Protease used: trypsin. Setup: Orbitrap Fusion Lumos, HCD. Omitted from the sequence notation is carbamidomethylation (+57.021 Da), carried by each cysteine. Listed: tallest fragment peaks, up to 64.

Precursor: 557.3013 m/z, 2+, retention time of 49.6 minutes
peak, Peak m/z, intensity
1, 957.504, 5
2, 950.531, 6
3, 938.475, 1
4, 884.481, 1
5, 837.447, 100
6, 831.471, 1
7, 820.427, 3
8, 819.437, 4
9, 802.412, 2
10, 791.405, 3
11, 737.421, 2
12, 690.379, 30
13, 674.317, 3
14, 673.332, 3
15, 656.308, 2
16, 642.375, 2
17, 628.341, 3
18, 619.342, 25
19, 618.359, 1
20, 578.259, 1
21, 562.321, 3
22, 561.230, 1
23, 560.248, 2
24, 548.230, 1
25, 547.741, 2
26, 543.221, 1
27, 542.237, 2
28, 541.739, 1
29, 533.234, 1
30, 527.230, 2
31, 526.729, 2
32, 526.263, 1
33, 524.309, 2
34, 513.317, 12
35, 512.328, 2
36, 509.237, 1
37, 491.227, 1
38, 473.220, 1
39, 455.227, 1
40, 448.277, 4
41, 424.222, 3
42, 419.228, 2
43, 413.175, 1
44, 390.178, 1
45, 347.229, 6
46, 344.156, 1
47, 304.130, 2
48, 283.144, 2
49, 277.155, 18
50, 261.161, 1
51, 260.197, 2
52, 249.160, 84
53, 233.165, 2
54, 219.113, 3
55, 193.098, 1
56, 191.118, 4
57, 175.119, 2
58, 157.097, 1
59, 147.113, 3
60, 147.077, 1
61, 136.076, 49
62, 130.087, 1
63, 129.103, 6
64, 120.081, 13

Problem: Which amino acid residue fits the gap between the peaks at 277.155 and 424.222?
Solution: For a gap of 147.067, the match is phenylalanine (F), with residue mass 147.068.

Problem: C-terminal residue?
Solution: K, that is, lysine.

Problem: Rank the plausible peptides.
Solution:
- YIFAGNTSLK 99%

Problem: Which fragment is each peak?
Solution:
837.447,y8
249.160,a2
136.076,immonium Y
690.379,y7
619.342,y6
277.155,b2
120.081,immonium F
129.103,y1-H2O
950.531,y9
347.229,y3
448.277,y4
819.437,y8-H2O
191.118,int. FA-CO
219.113,int. FA
820.427,y8-NH3
562.321,y5
147.113,y1
424.222,b3
260.197,y2
233.165,int. IF-CO
419.228,y8^2+
261.161,int. IF
130.087,y1-NH3
390.178,int. FAGN
344.156,int. AGNT
Likely co-fragmented peptide: SSFYDPQLR (2+, m/z 556.77): y1 175.119, y4 513.317, y5 628.341, y6 791.405, y7 938.475